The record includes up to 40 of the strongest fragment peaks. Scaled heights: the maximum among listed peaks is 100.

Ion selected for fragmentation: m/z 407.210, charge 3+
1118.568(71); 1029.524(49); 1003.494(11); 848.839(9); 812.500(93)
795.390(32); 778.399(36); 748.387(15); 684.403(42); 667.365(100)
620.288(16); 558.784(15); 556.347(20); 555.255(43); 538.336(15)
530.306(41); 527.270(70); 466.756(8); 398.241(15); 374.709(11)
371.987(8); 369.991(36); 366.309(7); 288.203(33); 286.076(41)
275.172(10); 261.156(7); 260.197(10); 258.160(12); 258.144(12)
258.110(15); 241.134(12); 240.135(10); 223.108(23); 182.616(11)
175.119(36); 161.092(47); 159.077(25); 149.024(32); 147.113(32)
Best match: TGEALKTEENK
Confidence: very high
Next best: none found
Modified residues: none
Formula: C50H86N14O21
Backbone bonds with an ion: 7 of 10
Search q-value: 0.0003
Precursor neutral mass: 1218.608 Da
What each peak is: y_1 = 147.113, b_2 = 159.077, y_2 = 261.156, y_8^2+ = 466.756, y_5 = 620.288, y_6 = 748.387, y_10 = 1118.568

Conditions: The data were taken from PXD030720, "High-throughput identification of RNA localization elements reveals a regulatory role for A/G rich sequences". The biological material was derived from Mus musculus. The sample: material: RNA pull-down eluate from differentiated neuronal cell lysate; extract: desthiobiotinylated RNA affinity purification. The proteins underwent trypsin digestion. The instrument used was Q Exactive HF. The software merged each recognised isotope cluster into one peak at charge 1.